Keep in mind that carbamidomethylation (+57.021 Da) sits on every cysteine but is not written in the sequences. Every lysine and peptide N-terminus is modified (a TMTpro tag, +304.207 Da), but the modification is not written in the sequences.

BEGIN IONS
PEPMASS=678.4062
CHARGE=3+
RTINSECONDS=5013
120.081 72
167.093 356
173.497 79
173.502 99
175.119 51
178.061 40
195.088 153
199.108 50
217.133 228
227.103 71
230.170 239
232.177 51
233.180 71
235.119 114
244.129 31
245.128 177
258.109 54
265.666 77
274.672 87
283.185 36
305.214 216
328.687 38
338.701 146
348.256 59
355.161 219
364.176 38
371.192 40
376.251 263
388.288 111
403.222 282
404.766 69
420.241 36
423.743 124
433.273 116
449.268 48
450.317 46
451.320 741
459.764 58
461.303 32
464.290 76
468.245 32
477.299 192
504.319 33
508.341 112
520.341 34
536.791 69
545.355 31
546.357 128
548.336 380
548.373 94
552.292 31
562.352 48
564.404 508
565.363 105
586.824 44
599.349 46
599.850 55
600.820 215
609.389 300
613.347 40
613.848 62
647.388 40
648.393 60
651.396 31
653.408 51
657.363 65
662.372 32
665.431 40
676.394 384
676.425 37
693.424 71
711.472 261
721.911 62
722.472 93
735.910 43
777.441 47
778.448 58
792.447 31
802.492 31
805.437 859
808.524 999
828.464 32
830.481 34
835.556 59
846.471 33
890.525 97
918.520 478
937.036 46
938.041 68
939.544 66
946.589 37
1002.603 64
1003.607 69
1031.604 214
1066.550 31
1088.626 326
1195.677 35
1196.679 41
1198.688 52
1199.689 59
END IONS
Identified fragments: {"y1 +K": 451.320, "y2 +L": 564.404, "y3 +F": 711.472, "y4 +P": 808.524, "y4++": 404.766, "y6 +GH": 1002.603, "b1 +A": 376.251, "b2 +T": 477.299, "b3 +A": 548.336, "b4 +Q": 676.394, "b5 +E": 805.437, "b6 +L": 918.520, "b7 +L": 1031.604, "b8 +G": 1088.626, "b9++ +H": 613.347, "a1": 348.256, "a3": 520.341, "a5": 777.441, "a6": 890.525, "a7": 1003.607, "int GH-CO": 167.093, "int GH": 195.088, "int PF-CO": 217.133, "int HP": 235.119, "int PF": 245.128, "int QE": 258.109, "int QEL": 371.192, "Imm-F": 120.081, "whole tag": 305.214}
Possible identities:
* ATAQELLGHPFLK | almost certain
Chemical formula: C82[13C]14H155N19[15N]4O24; Calculated mass: 2032.1966 Da; Error: +0.1 ppm; Explained intensity: 60%; Backbone bonds with an ion: 12 of 12; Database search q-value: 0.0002; Taxon: Rattus norvegicus; Order not shown by the fragments: none

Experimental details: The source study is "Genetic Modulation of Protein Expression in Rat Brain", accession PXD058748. The sample derives from Rattus norvegicus. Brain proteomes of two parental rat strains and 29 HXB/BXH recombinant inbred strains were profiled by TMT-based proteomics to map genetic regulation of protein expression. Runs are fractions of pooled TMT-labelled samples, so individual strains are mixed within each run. Whole brain lysed in urea, Lys-C and trypsin digestion, 11-plex or 16-plex TMT labelling, offline basic reversed-phase fractionation, acidic LC-MS/MS on Orbitrap Fusion. Experimental condition: material: whole brain. Digest: trypsin. For these measurements the instrument was Orbitrap Fusion and fragmentation was done by HCD.